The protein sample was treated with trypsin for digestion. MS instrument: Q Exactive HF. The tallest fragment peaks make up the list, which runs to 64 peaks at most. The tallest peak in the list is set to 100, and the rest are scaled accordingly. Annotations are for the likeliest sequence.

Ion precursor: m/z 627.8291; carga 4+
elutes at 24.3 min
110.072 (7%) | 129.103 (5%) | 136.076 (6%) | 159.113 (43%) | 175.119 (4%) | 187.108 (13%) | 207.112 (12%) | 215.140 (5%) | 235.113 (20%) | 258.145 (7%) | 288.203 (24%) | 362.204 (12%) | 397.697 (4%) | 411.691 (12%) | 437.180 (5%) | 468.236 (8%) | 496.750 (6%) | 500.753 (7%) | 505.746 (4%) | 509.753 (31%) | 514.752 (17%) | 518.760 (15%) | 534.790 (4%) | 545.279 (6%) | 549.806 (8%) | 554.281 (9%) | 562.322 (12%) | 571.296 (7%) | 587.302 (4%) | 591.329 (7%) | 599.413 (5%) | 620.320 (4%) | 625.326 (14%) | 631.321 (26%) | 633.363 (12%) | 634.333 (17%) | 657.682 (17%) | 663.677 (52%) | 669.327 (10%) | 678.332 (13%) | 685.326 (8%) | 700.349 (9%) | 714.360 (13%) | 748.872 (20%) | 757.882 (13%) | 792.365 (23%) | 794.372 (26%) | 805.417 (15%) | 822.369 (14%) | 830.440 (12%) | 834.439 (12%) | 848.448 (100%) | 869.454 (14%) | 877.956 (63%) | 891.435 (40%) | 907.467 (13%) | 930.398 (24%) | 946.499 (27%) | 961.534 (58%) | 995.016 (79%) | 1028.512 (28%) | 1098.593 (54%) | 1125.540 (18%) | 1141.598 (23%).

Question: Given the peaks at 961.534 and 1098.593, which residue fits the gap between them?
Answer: The gap equals 137.059 and corresponds to histidine (H), which has a residue mass of 137.059.

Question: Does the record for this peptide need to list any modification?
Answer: Negative.

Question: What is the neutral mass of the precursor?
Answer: The value is 2507.287 Da, the product of (m/z − 1.00728) and 4.

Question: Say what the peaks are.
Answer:
* 362.204 = y3 +SQK
* 562.322 = y5 +SL
* 633.363 = y6 +A
* 848.448 = y8 +SQ
* 961.534 = y9 +I
* 1098.593 = y10 +H
* 549.806 = y10²⁺
* 834.439 = y15²⁺
* 877.956 = y16²⁺ +S
* 631.321 = y17³⁺ +H
* 995.016 = y18²⁺ +P
* 663.677 = y18³⁺
* 187.108 = b2 +SV
* 258.145 = b3 +A
* 554.281 = b15³⁺
* 129.103 = y1-H2O
* 830.440 = y8-H2O
* 159.113 = a2
* 437.180 = int(PHSD)
* 110.072 = immonium H
* 136.076 = immonium Y

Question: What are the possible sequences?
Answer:
1. SVAYVPHSDQLNVHISQASLSQK | almost certain

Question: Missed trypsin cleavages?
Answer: Zero missed sites.